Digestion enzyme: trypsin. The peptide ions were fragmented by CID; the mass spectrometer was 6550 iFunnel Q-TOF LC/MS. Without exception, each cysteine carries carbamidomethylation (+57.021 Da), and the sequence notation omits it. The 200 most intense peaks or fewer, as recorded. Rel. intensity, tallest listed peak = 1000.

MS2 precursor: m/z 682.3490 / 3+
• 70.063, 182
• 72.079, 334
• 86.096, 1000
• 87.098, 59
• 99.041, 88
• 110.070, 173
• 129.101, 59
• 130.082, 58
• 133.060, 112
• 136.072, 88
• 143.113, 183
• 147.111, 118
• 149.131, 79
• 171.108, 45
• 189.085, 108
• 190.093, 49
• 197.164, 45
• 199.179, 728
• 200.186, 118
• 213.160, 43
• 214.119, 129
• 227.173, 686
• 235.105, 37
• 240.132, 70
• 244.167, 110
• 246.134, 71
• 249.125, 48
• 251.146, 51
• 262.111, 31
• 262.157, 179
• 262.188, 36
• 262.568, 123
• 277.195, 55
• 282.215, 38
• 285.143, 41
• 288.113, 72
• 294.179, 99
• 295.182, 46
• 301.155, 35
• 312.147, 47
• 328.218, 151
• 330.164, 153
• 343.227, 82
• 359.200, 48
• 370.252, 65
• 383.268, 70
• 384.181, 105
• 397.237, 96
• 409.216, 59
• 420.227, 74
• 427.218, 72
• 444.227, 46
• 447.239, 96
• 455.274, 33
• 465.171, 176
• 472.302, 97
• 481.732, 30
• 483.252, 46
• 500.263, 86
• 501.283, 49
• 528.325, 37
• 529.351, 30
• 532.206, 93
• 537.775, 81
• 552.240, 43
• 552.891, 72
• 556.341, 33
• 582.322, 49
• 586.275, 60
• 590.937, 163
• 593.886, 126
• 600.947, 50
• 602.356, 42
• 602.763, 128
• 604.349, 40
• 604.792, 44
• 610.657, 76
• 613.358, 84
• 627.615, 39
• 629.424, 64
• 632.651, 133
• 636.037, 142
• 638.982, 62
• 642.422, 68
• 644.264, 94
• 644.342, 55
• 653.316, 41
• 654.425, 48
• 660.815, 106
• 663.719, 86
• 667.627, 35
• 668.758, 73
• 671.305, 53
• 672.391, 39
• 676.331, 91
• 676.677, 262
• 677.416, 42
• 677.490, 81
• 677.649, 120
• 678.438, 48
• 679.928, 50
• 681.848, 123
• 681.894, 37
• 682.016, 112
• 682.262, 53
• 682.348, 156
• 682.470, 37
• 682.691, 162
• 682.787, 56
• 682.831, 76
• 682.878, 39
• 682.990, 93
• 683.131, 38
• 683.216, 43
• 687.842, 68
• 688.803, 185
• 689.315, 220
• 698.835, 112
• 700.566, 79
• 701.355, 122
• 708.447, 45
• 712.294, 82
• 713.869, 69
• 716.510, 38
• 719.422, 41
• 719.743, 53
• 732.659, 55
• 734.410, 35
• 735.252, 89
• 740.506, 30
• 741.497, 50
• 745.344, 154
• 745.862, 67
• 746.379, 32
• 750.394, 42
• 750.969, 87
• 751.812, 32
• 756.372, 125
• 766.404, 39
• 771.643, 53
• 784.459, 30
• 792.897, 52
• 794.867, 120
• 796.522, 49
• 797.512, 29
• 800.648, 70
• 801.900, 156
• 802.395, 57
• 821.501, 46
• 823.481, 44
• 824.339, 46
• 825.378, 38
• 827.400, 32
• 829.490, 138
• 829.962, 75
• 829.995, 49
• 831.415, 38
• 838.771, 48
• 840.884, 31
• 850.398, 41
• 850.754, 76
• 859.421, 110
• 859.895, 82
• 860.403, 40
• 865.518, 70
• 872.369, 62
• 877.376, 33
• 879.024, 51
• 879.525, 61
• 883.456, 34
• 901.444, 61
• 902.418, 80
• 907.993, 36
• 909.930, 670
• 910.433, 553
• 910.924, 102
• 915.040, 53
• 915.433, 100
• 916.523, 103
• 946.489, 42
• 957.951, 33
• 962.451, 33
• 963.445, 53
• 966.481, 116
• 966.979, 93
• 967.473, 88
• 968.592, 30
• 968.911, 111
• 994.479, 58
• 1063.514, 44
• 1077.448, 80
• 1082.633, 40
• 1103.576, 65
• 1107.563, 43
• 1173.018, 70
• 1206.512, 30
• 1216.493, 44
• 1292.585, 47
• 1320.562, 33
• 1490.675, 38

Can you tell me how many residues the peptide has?
Residue count: 18.

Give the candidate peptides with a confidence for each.
1) ILTDILGLEDHLGDMDFK [99%]

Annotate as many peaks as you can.
mz,ion
86.096,L/I immonium
199.179,a2
227.173,b2
909.930,y16(2+)
910.433,y16(2+)+i
676.677,p-NH3(3+)
688.803,y12(2+)
110.070,H immonium
801.900,y14(2+)
745.344,y13(2+)
330.164,int. LTD
328.218,b3
147.111,y1
966.481,y17(2+)
859.421,y15(2+)
294.179,y2
966.979,y17(2+)+i
676.331,p-H2O(3+)
967.473,y17(2+)+2i
712.294,y6
1077.448,y9
87.098,L/I immonium+i
409.216,y3
129.101,y1-H2O
802.395,y14(2+)+i
792.897,y14-H2O(2+)
295.182,y2+i
821.501,b8-H2O
850.398,y15-H2O(2+)
825.378,y7
962.451,y8
957.951,y17-NH3(2+)
262.111,y4-NH3(2+)
1206.512,y10

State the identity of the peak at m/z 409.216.
Ion y3 is the peak at m/z 409.216: the last 3 residues (DFK), charge 1+.